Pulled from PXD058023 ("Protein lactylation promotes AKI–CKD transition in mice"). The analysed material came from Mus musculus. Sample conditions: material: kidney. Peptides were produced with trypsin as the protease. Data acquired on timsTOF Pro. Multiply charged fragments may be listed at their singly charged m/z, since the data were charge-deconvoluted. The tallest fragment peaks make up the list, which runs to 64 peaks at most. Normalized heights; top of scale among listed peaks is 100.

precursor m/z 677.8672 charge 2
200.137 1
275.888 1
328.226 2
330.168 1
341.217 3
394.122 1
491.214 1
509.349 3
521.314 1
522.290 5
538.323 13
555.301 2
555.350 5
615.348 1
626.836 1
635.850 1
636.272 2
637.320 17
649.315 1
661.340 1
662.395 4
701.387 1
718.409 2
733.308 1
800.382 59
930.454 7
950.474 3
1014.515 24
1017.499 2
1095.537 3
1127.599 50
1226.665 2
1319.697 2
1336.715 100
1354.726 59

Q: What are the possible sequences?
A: QVLK(+86.04)YDDFLK, fairly confident, 90%

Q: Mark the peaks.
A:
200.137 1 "a2"
275.888 1 "unassigned"
328.226 2 "unassigned"
330.168 1 "unassigned"
341.217 3 "b3"
394.122 1 "YDD internal"
491.214 1 "DDFL internal"
509.349 3 "unassigned"
521.314 1 "unassigned"
522.290 5 "y4"
538.323 13 "b4-NH3"
555.301 2 "y8-H2O++"
555.350 5 "b4"
615.348 1 "unassigned"
626.836 1 "unassigned"
635.850 1 "unassigned"
636.272 2 "unassigned"
637.320 17 "y5"
649.315 1 "unassigned"
661.340 1 "unassigned"
662.395 4 "unassigned"
701.387 1 "b5-NH3"
718.409 2 "b5"
733.308 1 "unassigned"
800.382 59 "y6"
930.454 7 "b7-H2O"
950.474 3 "unassigned"
1014.515 24 "y7"
1017.499 2 "unassigned"
1095.537 3 "b8"
1127.599 50 "y8"
1226.665 2 "y9"
1319.697 2 "unassigned"
1336.715 100 "unassigned"
1354.726 59 "p"

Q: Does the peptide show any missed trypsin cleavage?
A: None present.

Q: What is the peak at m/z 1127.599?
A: The peak at m/z 1127.599 belongs to y8, i.e. the last 8 residues (LKYDDFLK), charge 1+.